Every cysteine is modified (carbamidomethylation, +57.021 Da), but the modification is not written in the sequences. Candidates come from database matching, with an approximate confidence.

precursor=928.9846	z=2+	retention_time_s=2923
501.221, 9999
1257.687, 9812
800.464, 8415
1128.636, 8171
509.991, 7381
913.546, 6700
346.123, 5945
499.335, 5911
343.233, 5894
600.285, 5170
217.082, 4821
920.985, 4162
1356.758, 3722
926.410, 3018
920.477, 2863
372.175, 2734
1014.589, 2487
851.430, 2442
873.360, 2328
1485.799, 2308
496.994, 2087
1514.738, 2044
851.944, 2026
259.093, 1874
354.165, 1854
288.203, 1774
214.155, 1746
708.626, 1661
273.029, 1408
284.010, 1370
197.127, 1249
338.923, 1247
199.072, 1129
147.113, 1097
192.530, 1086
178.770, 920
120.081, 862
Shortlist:
- [Acetyl]-LSEEVENTISVDRPVK (99%)
PTMs: acetylation on the N-terminus
Molecular formula: C79H133N21O30
Theoretical neutral mass: 1855.9527 Da
Precursor mass error: +1.0 ppm
Protein: Calpain-3 (CAPN3, P20807)
Protein's organism: Homo sapiens
Measured neutral mass: 1855.955 Da
Peak annotations:
| m/z | ion |
|---|---|
| 147.11 | y1 |
| 343.23 | y3 |
| 499.34 | y4 |
| 800.46 | y7 |
| 913.55 | y8 |
| 1014.59 | y9 |
| 1128.64 | y10 |
| 1257.69 | y11 |
| 1356.76 | y12 |
| 1485.80 | y13 |
| 851.43 | y15++ |
| 372.18 | b3 |
| 501.22 | b4 |
| 600.29 | b5 |
| 1514.74 | b13 |
| 354.17 | b3-H2O |
| 926.41 | b8-H2O |
| 920.48 | prec-NH3++ |
| 197.13 | int(PV) |
| 199.07 | int(SE-H2O) |
| 217.08 | int(SE) |
| 259.09 | int(EE) |
| 346.12 | int(SEE) |
| 920.99 | prec-NH3++ M+1 |

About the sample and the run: The sample material stems from Homo sapiens. Precursor fragmentation: HCD.